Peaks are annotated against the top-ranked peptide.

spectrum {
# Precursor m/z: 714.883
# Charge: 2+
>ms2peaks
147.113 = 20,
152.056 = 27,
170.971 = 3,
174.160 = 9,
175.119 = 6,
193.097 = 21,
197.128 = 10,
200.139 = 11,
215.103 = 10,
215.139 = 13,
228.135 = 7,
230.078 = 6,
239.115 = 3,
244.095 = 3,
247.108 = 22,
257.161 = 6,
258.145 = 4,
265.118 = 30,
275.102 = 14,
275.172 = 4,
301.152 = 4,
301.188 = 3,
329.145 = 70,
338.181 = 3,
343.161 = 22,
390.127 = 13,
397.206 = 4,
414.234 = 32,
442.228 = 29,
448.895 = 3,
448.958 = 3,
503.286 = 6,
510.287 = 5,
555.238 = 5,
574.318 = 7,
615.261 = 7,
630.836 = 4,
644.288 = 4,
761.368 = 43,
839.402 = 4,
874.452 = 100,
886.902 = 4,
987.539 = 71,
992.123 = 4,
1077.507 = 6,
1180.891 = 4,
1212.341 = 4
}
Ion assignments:
147.11 → y1 +K
503.29 → y4 +NEI
761.37 → y6 +EE
874.45 → y7 +I
987.54 → y8 +I
215.10 → b2 +VD
329.15 → b3 +N
442.23 → b4 +L
301.15 → a3
414.23 → a4
200.14 → int NL-CO
228.14 → int NL
230.08 → int DN
244.10 → int EN
343.16 → int DNL
Candidate peptides:
* VDNLIIEENEIK (confidence 0.99)
Mods: none | Monoisotopic mass: 1427.7508 Da | Bond coverage: 7 of 11 | Source protein: Acyl-CoA dehydrogenase family member 11 (acds-10, O01590) | Protein positions: 427-438 | Neutral mass: 1427.751 Da | Order not shown by the fragments: V1-D2, N9-I11

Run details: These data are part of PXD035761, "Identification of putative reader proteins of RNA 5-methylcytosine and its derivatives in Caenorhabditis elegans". The specimen is from Caenorhabditis elegans. Recorded for this sample: material: whole worm lysate, RNA bait pulldown; time: gravid adult; medium: NGM plates with E. coli HB101. Proteolysis: trypsin. Mass spectrometer used: Q Exactive. Multiply charged fragments may be listed at their singly charged m/z, since the data were charge-deconvoluted.